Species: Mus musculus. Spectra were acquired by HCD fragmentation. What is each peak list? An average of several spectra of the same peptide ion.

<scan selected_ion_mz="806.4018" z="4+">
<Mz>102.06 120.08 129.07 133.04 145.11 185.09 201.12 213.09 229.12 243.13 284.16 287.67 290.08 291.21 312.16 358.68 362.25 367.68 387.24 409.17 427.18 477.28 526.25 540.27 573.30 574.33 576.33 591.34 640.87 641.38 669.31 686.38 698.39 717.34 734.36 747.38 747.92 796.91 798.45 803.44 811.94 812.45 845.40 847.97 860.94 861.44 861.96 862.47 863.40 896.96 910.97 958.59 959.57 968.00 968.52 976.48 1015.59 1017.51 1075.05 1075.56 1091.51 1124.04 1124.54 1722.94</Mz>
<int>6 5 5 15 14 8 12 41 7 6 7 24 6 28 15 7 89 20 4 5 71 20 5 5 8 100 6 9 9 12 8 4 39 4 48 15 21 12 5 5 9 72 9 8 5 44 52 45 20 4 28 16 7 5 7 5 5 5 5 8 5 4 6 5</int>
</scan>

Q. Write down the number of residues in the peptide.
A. Peptide length = 25 residues.

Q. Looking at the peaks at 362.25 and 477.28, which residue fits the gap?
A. A residue mass of 115.03, that of aspartate (D), matches the observed gap of 115.03.

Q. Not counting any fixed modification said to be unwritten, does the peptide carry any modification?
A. Yes. Modification entry: an iTRAQ 4-plex tag on the N-terminus, an iTRAQ 4-plex tag on K6, phosphorylation on S9, carbamidomethylation on C21 and an iTRAQ 4-plex tag on K25.

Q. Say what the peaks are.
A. 102.06 is Imm-E | 133.04 is Imm-C(cam) | 145.11 is whole tag | 185.09 is internal-PD-CO | 201.12 is internal-VE-CO | 213.09 is internal-PD | 229.12 is internal-VE | 243.13 is internal-EL | 287.67 is y4^2+ | 290.08 is internal-EC(+57.02) | 291.21 is y1 | 312.16 is internal-VPD | 358.68 is y5-H2O^2+ | 362.25 is y2 | 367.68 is y5^2+ | 387.24 is b2 | 427.18 is internal-PDVD | 477.28 is y3 | 540.27 is internal-PDVDL | 573.30 is b4 | 574.33 is y4 | 591.34 is b9-H3PO4^2+ | 640.87 is b10-H3PO4^2+ | 641.38 is b10-H3PO4^2+ isotope | 669.31 is internal-PDVDLE | 686.38 is b5 | 698.39 is b11-H3PO4^2+ | 717.34 is y5-NH3 | 734.36 is y5 | 747.38 is b11^2+ | 747.92 is b12-H3PO4^2+ | 796.91 is b12^2+ | 812.45 is b13-H3PO4^2+ | 845.40 is y6-H2O | 861.44 is b13^2+ | 863.40 is y6 | 910.97 is b14^2+ | 958.59 is b6 | 976.48 is y7 | 1015.59 is b7 | 1075.05 is b18-H3PO4^2+ | 1075.56 is b18-H3PO4^2+ isotope | 1091.51 is y8 | 1124.04 is b18^2+ | 1124.54 is b18^2+ isotope | 1722.94 is b14-H3PO4

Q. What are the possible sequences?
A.
1. (+144.10)-LEGELK(+144.10)GPS(+79.97)VDVEVPDVDLEC(+57.02)PDAK(+144.10) (99%)